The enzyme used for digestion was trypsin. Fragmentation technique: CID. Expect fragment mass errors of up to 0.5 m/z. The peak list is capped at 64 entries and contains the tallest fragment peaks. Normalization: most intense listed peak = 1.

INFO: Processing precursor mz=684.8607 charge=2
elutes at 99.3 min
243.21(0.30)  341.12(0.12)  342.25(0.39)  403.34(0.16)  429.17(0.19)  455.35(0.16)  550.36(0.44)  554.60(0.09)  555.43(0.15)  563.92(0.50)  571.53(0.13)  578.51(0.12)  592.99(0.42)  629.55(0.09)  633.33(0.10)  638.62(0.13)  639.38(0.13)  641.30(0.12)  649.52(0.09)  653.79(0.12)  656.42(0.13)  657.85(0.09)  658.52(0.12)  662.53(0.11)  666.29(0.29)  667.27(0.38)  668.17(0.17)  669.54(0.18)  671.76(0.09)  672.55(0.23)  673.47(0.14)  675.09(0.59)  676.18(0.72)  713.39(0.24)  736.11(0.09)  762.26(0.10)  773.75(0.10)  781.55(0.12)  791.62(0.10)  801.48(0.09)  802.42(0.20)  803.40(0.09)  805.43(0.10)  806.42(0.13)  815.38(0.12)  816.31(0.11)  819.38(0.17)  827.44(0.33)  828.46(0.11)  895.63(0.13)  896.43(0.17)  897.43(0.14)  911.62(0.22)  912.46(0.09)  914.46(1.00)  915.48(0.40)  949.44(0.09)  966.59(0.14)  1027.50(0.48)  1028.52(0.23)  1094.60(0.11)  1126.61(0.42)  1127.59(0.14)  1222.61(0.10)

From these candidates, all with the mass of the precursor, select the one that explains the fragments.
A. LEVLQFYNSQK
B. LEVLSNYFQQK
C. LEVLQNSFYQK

It's B: LEVLSNYFQQK.

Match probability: 0.99
Interpreted peaks:
b2: 243.21
b3: 342.25
y3: 403.34
b4: 455.35
y4: 550.36
y9 2+: 563.92
b6-NH3: 639.38
b6: 656.42
precursor-H2O 2+: 676.18
y5: 713.39
b7-H2O: 801.48
b7-NH3: 802.42
b7-NH3 M+1: 803.40
b7: 819.38
y6: 827.44
y6 M+1: 828.46
y7-H2O: 896.43
y7: 914.46
y7 M+1: 915.48
b8-NH3: 949.44
b8: 966.59
y8: 1027.50
y8 M+1: 1028.52
b9: 1094.60
y9: 1126.61
y9 M+1: 1127.59
b10: 1222.61